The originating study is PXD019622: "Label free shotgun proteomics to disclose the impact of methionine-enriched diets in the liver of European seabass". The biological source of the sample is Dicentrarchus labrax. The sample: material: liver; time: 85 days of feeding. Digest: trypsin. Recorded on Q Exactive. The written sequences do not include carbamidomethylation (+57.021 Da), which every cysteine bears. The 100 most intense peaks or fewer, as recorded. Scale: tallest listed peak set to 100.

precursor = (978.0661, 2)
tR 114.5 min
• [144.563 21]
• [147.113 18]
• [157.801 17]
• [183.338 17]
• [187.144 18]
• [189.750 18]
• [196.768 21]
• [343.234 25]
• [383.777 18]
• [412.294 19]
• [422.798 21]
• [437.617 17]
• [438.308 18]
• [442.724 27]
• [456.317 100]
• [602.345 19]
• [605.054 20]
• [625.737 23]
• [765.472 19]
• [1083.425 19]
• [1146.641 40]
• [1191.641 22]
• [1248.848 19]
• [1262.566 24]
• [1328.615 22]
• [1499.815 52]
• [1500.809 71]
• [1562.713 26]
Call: TLKLPGAQPVEVLEAVYK
Reliability: 60%
Observed mass: 1954.118 Da
Fragment ions: 147.113 (y1+); 187.144 (a2+); 343.234 (b3+); 438.308 (b4-H2O+); 456.317 (b4+); 1146.641 (y10+); 1499.815 (y14+); 1500.809 (y14+ iso1)